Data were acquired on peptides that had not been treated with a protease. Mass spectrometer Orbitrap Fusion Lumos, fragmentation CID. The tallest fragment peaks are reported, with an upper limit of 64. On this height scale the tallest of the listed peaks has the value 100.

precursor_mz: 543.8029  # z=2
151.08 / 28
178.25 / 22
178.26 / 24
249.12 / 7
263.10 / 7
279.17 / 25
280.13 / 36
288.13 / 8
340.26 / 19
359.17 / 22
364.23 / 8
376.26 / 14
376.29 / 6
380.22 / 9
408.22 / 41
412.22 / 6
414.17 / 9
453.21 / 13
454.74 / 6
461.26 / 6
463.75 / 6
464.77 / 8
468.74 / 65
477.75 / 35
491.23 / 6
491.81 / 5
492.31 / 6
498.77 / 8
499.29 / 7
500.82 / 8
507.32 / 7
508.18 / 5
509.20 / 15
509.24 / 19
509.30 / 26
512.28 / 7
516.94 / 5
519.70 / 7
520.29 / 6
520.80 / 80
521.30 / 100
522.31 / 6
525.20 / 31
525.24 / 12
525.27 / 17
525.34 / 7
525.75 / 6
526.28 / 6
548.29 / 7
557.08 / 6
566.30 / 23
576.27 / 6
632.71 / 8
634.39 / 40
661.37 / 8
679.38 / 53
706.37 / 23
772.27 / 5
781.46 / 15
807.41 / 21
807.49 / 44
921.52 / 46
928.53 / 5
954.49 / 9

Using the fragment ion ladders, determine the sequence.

At charge 2+, a precursor m/z of 543.8029 gives a neutral mass of 1085.591 Da.

Stepping through the y ions from the C-terminus, beginning from water plus a proton (19.018):
y2 280.13: +261.11 = a gap (could be F + N, in either order)
y3 408.22: +128.09 = K
y5 634.39: +226.17 = a mass that would fit L/I + L/I
y6 781.46: +147.07 = F
y7 928.53: +147.07 = F
End of the y ladder to MH+: 158.07 = a gap (could be A + S, or G + T, in either order)

b-ion series, N-terminus onward, starting at 1.007 (a proton):
b(n) 453.21: +452.20 = residues left unassigned
b(n) 566.30: +113.09 = L/I
b(n) 679.38: +113.08 = L/I
b(n) 921.52: +242.14 = a gap (could be E + L/I, or K + N, in either order)
Subtracting water and the last b ion from MH+: 147.07 = F

Between the cleavages of b 921.52 and y 280.13, by the precursor mass: 114.04 = N

The steps fix [158.07 Da]FFLLKNF, where a mass stands for residues that they leave open. L is written for L/I.

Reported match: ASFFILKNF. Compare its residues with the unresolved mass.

The gap of 158.07 is AS, calculated 158.069.
Whole peptide: calculated 1085.591 Da, measured 1085.591.

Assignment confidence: almost certain
Peaks accounted for:
263.10 y2-NH3
280.13 y2
288.13 b3-H2O
408.22 y3
453.21 b4
461.26 b8^2
464.77 y7^2
548.29 b5-H2O
566.30 b5
634.39 y5
661.37 b6-H2O
679.38 b6
781.46 y6
921.52 b8
928.53 y7
Looks chimeric with: M(+15.99)RFLAATFL (2+, m/z 543.29): y2 279.17, y3 380.22, b6 706.37, b7 807.41, b8 954.49